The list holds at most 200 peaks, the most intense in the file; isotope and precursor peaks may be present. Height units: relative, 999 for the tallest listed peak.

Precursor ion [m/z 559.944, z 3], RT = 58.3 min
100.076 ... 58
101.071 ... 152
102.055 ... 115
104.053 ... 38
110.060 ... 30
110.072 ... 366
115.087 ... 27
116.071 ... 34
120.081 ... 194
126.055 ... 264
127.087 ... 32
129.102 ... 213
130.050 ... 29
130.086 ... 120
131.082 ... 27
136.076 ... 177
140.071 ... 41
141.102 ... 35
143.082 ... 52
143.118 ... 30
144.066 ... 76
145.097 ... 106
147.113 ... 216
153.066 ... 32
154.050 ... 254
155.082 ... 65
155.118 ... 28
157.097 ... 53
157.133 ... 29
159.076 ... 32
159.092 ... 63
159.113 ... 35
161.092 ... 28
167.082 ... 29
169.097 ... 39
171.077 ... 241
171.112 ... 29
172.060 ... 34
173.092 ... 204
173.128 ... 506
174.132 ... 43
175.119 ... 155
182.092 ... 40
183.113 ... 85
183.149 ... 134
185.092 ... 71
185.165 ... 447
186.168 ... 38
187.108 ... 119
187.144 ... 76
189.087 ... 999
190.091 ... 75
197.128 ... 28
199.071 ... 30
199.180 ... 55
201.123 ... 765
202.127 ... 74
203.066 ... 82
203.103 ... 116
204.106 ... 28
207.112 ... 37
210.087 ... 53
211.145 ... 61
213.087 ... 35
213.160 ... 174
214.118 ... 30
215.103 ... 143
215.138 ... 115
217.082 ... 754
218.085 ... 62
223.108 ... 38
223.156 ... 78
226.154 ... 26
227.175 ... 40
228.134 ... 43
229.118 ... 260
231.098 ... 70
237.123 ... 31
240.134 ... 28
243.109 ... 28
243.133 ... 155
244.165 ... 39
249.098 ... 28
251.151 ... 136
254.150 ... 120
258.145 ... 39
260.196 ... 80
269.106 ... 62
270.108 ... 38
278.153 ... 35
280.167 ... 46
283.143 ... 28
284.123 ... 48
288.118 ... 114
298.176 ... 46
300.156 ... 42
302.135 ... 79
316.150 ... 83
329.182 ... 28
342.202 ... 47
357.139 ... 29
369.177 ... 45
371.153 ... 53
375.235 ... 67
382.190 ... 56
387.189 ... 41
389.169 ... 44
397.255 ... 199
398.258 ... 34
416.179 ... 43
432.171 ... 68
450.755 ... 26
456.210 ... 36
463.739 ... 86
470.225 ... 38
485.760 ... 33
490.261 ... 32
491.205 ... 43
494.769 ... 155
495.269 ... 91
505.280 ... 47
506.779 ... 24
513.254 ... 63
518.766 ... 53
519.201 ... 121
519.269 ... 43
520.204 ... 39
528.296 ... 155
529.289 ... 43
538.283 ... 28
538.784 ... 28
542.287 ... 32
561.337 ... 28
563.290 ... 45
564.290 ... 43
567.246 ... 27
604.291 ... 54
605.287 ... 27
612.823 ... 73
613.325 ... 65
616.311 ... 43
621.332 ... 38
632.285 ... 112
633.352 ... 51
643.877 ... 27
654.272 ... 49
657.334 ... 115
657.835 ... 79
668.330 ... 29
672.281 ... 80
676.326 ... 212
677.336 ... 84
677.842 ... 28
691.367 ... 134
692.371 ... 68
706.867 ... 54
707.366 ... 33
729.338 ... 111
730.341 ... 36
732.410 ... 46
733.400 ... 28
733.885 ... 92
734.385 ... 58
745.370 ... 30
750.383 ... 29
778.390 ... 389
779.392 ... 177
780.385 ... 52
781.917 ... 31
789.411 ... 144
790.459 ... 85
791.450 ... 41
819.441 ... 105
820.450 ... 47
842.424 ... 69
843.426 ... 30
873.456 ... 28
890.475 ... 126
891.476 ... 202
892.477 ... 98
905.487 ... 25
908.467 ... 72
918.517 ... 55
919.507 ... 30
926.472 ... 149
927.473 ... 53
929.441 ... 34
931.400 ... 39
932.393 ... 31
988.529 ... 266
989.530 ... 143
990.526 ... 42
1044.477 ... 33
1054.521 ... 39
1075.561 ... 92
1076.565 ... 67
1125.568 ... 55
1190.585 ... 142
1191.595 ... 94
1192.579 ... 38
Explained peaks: 102.055 -> immonium E, 104.053 -> immonium M, 110.072 -> immonium H, 129.102 -> y1-H2O, 130.086 -> y1-NH3, 136.076 -> immonium Y, 147.113 -> y1, 189.087 -> a2, 190.091 -> a2 isotope, 199.071 -> b2-H2O, 217.082 -> b2, 218.085 -> b2 isotope, 260.196 -> y2, 280.167 -> int SPL-H2O, 284.123 -> int EAT-H2O, 288.118 -> b3, 298.176 -> int SPL, 302.135 -> int EAT, 316.150 -> int TVD, 371.153 -> b4-H2O, 382.190 -> int MHI, 387.189 -> int ATVD, 389.169 -> b4, 397.255 -> y3, 398.258 -> y3 isotope, 432.171 -> int YMH, 470.225 -> b5-H2O, 485.760 -> y8-H2O++, 494.769 -> y8++, 495.269 -> y8++ isotope, 519.201 -> int SYMH, 520.204 -> int SYMH isotope, 528.296 -> y4, 538.283 -> y9++, 538.784 -> y9++ isotope, 672.281 -> b7-H2O, 691.367 -> y5, 692.371 -> y5 isotope, 729.338 -> int PLSYMH, 730.341 -> int PLSYMH isotope, 778.390 -> y6, 779.392 -> y6 isotope, 891.476 -> y7, 892.477 -> y7 isotope, 988.529 -> y8, 989.530 -> y8 isotope, 990.526 -> y8 2nd isotope, 1075.561 -> y9, 1076.565 -> y9 isotope, 1190.585 -> y10, 1191.595 -> y10 isotope
Peptide call: SEATVDSPLSYMHIK
Estimated confidence: secure
Lower-ranked matches: none found
Modified residues: none | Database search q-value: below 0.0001 | From protein: LD23810p (CG9346, Q7K0X5) | Measured neutral mass: 1676.810 Da | Order not fixed by the main ion series: S1-E2

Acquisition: The sample derives from Drosophila melanogaster. The digest was prepared with trypsin. Acquisition: HCD on Q Exactive.